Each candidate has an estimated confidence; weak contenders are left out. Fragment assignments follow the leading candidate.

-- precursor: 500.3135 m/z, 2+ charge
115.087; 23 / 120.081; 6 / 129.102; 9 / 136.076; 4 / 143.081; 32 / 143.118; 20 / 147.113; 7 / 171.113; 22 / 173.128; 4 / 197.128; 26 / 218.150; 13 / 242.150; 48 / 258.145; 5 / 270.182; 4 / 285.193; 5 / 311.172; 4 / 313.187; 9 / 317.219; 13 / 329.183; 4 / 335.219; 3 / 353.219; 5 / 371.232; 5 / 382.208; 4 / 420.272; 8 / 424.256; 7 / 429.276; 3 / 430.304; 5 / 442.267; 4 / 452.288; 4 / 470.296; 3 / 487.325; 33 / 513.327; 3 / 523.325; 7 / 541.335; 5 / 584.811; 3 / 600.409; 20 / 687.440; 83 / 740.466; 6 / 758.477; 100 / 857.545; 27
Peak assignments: 115.087 = a2, 129.102 = y1-H2O, 143.081 = b2, 143.118 = int(AV-CO), 147.113 = y1, 171.113 = int(AV), 218.150 = y2, 242.150 = b3, 258.145 = int(VAS), 270.182 = int(GLV), 285.193 = a4, 313.187 = b4, 317.219 = y3, 329.183 = int(AVAS), 335.219 = y7-H2O++, 371.232 = y8-NH3++, 382.208 = b5-H2O, 420.272 = y9-H2O++, 429.276 = y9++, 430.304 = y4, 470.296 = y5-NH3, 487.325 = y5, 600.409 = y6, 687.440 = y7, 740.466 = y8-H2O, 758.477 = y8, 857.545 = y9
Candidates:
  AAVASIGLVAK (99%)
PTMs: none
Calculated mass: 998.6124 Da
Intensity explained: 86%
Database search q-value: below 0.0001
Observed mass: 998.612 Da
Order not fixed by the main ion series: none

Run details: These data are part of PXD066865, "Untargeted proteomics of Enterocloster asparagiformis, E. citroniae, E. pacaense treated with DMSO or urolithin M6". The sample: material: cell lysate; treatment: vehicle (DMSO); time: 4 h. Proteolysis: trypsin. Spectra from Orbitrap Fusion.